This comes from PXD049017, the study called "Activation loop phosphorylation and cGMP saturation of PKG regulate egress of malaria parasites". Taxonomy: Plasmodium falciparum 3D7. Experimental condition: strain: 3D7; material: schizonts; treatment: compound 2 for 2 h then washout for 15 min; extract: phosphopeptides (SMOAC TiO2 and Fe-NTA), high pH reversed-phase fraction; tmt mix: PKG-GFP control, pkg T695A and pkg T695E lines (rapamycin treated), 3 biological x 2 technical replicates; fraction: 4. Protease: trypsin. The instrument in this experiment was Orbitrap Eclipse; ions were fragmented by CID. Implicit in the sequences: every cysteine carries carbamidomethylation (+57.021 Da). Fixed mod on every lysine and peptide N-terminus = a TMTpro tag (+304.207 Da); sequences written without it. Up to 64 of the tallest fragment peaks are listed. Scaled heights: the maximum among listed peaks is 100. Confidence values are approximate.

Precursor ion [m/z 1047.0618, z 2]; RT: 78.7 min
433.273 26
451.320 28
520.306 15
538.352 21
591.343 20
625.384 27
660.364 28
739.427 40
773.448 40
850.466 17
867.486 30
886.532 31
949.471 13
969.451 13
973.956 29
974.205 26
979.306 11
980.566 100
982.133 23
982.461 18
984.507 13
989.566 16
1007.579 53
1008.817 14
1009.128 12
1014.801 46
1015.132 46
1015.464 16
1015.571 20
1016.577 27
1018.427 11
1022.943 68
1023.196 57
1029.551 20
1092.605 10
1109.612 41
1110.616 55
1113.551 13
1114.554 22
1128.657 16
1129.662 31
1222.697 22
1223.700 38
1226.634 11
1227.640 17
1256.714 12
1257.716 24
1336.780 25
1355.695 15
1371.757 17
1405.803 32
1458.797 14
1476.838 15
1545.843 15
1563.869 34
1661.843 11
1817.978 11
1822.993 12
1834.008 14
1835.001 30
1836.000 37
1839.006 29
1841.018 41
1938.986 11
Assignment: QSAS[Phospho]IIELQNSSK 99%
Calculated monoisotopic mass: 2092.1062 Da; Precursor error: +1.3 ppm; Share of listed intensity explained: 38%; Cleavages seen: 11 of 12; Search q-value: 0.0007; Source protein: Oxidation resistance protein 1 (PF3D7_1344100, C0H5G9); Position in protein: 493-505; Organism: Plasmodium falciparum; Measured neutral mass: 2092.109 Da; Residues the ladder does not order: S4-I5
What each peak is: y1 451.320 | y2 538.352 | y3 625.384 | y4 739.427 | y5 867.486 | y6 980.566 | y7 1109.612 | y8 1222.697 | b1 433.273 | b2 520.306 | b3 591.343 | b6 984.507 | b7 1113.551 | b8 1226.634 | y5-17 850.466 | b4-98 660.364 | b5-98 773.448 | b6-98 886.532 | b7-98 1015.571 | b8-98 1128.657 | b9-98 1256.714 | y7+i 1110.616